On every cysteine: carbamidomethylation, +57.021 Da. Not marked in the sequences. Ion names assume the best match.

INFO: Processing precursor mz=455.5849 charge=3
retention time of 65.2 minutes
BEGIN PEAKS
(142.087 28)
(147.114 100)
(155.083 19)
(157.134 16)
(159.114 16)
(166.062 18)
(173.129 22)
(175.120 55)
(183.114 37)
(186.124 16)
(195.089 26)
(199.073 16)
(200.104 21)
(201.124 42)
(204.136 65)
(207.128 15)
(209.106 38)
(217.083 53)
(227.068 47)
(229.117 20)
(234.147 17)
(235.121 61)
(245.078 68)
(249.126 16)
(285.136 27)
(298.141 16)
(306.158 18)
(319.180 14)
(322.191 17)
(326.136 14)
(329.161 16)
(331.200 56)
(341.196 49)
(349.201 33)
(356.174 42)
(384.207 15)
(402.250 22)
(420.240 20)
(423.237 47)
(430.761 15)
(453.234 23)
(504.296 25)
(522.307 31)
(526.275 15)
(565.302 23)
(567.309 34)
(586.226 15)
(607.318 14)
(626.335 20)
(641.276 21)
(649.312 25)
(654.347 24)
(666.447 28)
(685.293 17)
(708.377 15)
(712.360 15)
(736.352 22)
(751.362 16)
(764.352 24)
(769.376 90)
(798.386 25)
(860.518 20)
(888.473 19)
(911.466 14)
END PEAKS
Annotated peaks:
147.114,y1
186.124,y2-18
201.124,a2
204.136,y2
229.117,b2
341.196,y3
402.250,y7^2
430.761,y8^2
504.296,y9^2
626.335,y11^2
798.386,b7
860.518,y8
911.466,b8
Candidates, best first:
1. LDEFGHVLLHGK	very high
Modifications: none
Chemical formula: C63H97N17O17
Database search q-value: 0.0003
Protein: carnitine O-palmitoyltransferase (101737109, A0A8R2AIX3)
Protein positions: 434-445
Organism: Bombyx mori
Order taken from the database: H6-V7

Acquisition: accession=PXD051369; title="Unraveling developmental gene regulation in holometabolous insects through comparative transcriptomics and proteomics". The sample is from Bombyx mori. Sample conditions: material: whole animal; time: egg, freshly laid (white); stage: egg. The protease used was trypsin. The instrument was Orbitrap Exploris 480, and the fragmentation method was HCD.